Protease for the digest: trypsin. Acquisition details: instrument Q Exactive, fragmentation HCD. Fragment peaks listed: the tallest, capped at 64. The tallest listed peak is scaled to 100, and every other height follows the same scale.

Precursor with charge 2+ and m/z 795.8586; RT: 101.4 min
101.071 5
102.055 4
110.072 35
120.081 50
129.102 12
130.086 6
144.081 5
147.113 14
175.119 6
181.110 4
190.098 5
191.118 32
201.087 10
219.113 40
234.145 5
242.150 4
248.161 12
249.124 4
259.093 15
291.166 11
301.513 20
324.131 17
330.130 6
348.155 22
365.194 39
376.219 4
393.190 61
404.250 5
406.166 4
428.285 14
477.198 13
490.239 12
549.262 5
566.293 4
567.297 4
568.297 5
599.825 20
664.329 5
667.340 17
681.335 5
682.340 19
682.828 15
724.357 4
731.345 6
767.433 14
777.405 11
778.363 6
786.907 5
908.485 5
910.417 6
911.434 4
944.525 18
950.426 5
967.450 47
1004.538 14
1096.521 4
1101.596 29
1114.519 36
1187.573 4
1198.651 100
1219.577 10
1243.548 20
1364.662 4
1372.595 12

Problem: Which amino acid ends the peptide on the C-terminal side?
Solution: Lysine, symbol K.

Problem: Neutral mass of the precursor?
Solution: From (m/z − 1.00728) × 2 we get 1589.703 Da.

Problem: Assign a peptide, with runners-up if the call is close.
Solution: FAEEFGNETW(kyn)GATK (confidence 90%)

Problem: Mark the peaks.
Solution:
120.081 imm. F
967.450 y9
219.113 b2
1114.519 y10
191.118 a2
348.155 b3
1243.548 y11
667.340 y6
147.113 y1
477.198 b4
1372.595 y12
129.102 y1-H2O
248.161 y2
330.130 AEE internal
910.417 y8
130.086 y1-NH3
549.262 y5-NH3
950.426 y9-NH3
102.055 imm. E
376.219 y4
566.293 y5

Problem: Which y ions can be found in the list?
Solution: y1, y2, y4, y5, y6, y8, y9, y10, y11 and y12.

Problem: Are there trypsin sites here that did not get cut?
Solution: Zero.

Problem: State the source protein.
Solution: Calreticulin (CALR, A0A8V0X980, Gallus gallus), residues 343 to 356; the same sequence is also encoded elsewhere (other genes: 1).